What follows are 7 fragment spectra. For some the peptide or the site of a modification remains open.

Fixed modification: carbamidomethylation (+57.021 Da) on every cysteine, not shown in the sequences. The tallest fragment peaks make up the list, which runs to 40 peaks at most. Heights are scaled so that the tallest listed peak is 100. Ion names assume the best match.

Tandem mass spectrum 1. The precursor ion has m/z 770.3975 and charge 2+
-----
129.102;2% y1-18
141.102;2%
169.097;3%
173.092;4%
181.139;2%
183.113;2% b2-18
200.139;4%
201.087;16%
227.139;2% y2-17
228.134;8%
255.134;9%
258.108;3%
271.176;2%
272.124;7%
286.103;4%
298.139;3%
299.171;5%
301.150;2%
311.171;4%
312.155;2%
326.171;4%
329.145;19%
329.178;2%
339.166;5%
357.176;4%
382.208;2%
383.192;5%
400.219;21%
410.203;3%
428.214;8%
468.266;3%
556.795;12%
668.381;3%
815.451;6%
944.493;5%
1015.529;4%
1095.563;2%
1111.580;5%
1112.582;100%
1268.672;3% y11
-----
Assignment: SLARPAEEEELAPK
Est. probability: 60%
Alternative assignments: another sequence or form [40%]
Measured neutral mass: 1538.780 Da

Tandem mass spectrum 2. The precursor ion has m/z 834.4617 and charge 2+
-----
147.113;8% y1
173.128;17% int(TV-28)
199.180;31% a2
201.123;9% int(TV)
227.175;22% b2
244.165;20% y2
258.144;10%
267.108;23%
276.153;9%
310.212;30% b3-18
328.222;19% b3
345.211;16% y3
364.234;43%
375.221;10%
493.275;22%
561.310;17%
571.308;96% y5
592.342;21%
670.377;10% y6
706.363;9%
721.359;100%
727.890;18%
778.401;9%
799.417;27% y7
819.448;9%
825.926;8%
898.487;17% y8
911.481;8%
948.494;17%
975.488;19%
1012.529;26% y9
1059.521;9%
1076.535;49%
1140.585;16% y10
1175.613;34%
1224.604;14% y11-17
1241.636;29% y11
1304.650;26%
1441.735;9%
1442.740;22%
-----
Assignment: LLTVTQNVEVPETPK
Est. probability: 99%
Calculated mass: 1666.9142 Da | Mass error: -3.2 ppm | Bond coverage: 12 of 14 | Measured neutral mass: 1666.909 Da

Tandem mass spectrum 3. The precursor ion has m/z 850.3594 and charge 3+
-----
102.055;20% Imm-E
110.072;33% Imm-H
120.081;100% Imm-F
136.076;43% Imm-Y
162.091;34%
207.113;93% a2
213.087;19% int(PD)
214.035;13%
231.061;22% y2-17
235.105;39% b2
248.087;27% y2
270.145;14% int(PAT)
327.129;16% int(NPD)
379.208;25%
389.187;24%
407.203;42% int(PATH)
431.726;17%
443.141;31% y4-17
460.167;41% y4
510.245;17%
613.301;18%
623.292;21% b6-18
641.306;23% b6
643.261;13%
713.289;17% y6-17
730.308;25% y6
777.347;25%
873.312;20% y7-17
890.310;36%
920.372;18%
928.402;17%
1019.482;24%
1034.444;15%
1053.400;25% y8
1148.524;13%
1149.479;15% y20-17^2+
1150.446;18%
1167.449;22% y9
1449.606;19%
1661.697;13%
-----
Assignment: FSPATHPSEGLEENYCRNPDND
Est. probability: 90%
Calculated mass: 2548.0561 Da | Mass error: +0.1 ppm | Bond coverage: 7 of 21 | Measured neutral mass: 2548.056 Da

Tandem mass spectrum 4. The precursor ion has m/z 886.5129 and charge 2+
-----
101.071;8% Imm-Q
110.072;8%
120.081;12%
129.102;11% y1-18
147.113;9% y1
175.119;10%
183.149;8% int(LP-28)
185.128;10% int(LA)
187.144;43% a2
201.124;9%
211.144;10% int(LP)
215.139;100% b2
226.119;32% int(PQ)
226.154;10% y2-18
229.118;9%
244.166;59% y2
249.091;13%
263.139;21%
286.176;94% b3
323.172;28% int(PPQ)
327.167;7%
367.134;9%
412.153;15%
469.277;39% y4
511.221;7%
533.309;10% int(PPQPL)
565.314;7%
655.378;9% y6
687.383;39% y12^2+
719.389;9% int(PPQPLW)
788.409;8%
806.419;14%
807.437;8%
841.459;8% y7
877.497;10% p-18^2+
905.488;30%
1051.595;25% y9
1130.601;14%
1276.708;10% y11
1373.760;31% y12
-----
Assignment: TLALPPQPLWSVPQPK
Est. probability: 99%
Calculated mass: 1771.0032 Da | Mass error: +4.5 ppm | Bond coverage: 10 of 15 | Measured neutral mass: 1771.011 Da

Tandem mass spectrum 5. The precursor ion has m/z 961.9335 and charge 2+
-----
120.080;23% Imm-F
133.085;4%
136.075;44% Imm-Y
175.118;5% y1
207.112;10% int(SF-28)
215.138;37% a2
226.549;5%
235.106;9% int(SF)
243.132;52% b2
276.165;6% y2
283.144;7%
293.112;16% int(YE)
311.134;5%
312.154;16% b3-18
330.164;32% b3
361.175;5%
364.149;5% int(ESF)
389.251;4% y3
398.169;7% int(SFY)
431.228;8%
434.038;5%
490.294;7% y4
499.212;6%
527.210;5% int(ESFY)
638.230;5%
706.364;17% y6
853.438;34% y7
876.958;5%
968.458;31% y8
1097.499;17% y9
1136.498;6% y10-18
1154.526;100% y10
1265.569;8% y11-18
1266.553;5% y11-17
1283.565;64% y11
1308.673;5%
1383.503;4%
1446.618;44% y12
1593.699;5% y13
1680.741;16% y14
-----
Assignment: IESFYEGEDFSETLTR
Est. probability: 99%
Calculated mass: 1921.8582 Da | Mass error: -3.0 ppm | Bond coverage: 13 of 15 | Measured neutral mass: 1921.852 Da

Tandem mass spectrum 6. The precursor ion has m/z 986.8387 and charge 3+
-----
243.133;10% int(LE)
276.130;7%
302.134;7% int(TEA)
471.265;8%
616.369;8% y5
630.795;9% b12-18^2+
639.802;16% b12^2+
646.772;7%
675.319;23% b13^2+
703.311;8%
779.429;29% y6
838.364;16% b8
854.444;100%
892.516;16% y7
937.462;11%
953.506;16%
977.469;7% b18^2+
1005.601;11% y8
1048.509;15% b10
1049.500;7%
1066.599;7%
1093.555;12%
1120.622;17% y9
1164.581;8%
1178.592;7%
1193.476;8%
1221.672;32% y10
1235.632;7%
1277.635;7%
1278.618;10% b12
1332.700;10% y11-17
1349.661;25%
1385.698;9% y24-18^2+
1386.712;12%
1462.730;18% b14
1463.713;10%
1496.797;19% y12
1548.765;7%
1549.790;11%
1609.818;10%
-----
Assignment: LGNEN(deam)HTAPITEALFQTDLIYNLLEK
Est. probability: 45%
Alternative assignments: LGN(deam)ENHTAPITEALFQTDLIYNLLEK [40%]
Same sequence; the site is what is uncertain.
Measured neutral mass: 2957.494 Da

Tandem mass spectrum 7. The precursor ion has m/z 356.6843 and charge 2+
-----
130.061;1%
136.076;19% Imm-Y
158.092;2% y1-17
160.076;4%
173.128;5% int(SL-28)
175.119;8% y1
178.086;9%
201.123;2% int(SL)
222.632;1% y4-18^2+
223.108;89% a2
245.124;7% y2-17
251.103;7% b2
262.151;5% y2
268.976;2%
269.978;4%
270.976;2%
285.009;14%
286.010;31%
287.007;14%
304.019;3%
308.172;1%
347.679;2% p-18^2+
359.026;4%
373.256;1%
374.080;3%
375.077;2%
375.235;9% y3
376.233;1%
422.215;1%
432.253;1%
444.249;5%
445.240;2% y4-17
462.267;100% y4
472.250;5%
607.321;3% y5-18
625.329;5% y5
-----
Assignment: SYSLSR
Est. probability: 99%
Calculated mass: 711.3552 Da | Mass error: -1.6 ppm | Bond coverage: 5 of 5 | Measured neutral mass: 711.354 Da

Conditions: Sample from Homo sapiens. How were the ions fragmented? By HCD.